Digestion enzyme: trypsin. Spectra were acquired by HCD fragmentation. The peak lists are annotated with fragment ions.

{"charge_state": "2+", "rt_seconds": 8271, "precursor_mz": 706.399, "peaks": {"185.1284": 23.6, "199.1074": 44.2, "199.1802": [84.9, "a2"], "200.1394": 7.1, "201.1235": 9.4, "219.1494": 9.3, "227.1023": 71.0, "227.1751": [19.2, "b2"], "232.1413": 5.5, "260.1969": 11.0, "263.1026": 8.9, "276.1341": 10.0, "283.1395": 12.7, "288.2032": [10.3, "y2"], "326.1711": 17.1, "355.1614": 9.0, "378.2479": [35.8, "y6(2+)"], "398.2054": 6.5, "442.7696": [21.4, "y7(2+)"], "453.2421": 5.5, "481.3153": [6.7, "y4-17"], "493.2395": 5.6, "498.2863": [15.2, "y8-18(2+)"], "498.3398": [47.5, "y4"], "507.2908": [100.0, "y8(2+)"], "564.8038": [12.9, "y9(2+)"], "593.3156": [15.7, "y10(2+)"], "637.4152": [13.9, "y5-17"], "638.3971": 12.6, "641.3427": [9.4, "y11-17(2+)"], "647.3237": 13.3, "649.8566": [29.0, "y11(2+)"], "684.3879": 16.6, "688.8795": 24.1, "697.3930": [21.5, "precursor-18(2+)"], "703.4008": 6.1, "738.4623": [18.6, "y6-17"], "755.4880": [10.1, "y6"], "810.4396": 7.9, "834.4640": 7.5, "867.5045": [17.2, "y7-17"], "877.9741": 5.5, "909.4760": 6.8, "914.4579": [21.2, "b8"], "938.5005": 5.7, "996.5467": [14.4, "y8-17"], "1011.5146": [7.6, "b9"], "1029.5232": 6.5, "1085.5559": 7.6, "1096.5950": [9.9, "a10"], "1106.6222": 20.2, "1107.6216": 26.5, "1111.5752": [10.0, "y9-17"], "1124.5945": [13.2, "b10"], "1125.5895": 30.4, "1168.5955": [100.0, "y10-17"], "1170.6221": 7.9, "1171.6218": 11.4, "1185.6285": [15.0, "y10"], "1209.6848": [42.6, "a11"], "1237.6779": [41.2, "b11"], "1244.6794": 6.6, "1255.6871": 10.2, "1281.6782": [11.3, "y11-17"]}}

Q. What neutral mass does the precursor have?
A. 1410.783 Da, obtained as 2 × (m/z − 1.00728).

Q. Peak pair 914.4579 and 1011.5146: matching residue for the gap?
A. The difference is 97.0567, which corresponds to proline (P), residue mass 97.0528.

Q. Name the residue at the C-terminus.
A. Arginine, symbol R.

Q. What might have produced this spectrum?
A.
  LIGDEETRPLIR: very high